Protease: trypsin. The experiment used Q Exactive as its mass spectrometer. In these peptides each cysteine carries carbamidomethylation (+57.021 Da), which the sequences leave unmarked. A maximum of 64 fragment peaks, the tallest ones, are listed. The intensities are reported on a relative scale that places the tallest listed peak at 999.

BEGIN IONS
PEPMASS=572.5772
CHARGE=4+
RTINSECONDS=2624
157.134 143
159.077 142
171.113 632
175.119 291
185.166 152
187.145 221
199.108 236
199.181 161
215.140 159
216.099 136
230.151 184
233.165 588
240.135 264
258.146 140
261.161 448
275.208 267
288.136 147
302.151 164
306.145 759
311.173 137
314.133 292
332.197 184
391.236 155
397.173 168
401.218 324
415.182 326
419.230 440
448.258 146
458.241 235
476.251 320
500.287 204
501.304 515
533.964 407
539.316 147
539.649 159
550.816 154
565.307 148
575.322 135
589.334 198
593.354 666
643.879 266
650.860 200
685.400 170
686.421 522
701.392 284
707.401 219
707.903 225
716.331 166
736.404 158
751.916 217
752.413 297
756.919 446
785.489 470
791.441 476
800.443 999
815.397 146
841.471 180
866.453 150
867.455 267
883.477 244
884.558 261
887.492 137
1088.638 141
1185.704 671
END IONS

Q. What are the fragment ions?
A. 275.208 (y2 +KK) | 501.304 (y4 +PE) | 686.421 (y6 +GK) | 785.489 (y7 +V) | 884.558 (y8 +V) | 1088.638 (y10 +GF) | 1185.704 (y11 +P) | 593.354 (y11++) | 643.879 (y12++ +T) | 701.392 (y13++ +D) | 751.916 (y14++ +T) | 800.443 (y15++ +P) | 533.964 (y15+++) | 171.113 (b2 +GI) | 258.146 (b3 +S) | 476.251 (b5 +AF) | 589.334 (b6 +L) | 791.441 (y15-H2O++) | 841.471 (y16-NH3++) | 240.135 (b3-H2O) | 311.173 (b4-H2O) | 458.241 (b5-H2O) | 230.151 (a3) | 448.258 (a5) | 159.077 (internal SA) | 199.108 (internal PT) | 233.165 (internal FL-CO) | 261.161 (internal FL) | 288.136 (internal SAF-H2O) | 302.151 (internal PGF) | 306.145 (internal SAF) | 314.133 (internal PTD) | 332.197 (internal AFL) | 401.218 (internal PGFV) | 415.182 (internal PTDT) | 419.230 (internal ISAF) | 500.287 (internal PGFVV) | 752.413 (y14++ isotope)

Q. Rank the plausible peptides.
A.
#1 GISAFLVPTDTPGFVVGKPEKK - 0.99

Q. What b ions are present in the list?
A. b2, b3, b5 and b6.

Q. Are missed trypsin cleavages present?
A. Cleavage was missed after K21, for a total of 1.

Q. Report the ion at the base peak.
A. That's y15++ at m/z 800.443, in other words the last 15 residues (PTDTPGFVVGKPEKK), charge 2+.

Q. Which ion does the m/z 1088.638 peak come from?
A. The signal at m/z 1088.638 is annotated y10: the last 10 residues (GFVVGKPEKK), charge 1+.